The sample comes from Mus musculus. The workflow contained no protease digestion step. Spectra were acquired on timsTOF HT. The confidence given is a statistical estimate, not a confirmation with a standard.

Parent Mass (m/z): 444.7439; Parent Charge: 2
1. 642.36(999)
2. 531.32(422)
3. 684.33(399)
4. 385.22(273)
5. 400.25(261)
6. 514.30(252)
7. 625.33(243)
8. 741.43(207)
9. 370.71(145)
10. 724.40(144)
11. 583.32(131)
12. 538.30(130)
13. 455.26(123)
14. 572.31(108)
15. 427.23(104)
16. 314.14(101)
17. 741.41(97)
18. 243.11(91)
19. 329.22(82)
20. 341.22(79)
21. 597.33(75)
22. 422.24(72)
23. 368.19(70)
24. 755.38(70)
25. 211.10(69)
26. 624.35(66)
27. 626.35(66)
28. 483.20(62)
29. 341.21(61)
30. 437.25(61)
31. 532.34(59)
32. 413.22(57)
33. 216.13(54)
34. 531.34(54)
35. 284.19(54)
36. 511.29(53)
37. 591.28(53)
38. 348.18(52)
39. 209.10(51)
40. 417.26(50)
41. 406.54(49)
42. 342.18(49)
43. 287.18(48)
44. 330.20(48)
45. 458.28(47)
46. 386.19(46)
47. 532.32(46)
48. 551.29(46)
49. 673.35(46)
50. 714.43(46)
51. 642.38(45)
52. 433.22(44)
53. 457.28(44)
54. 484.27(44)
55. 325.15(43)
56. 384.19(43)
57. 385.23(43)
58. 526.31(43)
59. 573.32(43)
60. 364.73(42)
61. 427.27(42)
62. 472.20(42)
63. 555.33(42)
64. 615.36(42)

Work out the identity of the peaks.
673.35 y7, 216.13 b2 +SK, 329.22 b3 +L, 400.25 b4 +A, 457.28 b5 +G, 514.30 b6 +G, 642.36 b7 +Q, 741.43 b8 +V, 472.20 y5-NH3, 624.35 b7-H2O, 625.33 b7-NH3, 724.40 b8-NH3, 243.11 int(GGQ), 314.14 int(AGGQ), 342.18 int(GGQV)

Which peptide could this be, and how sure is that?
SKLAGGQVE [0.99]

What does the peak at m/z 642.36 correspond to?
Assignment for m/z 642.36: b7, i.e. the first 7 residues (SKLAGGQ), charge 1+.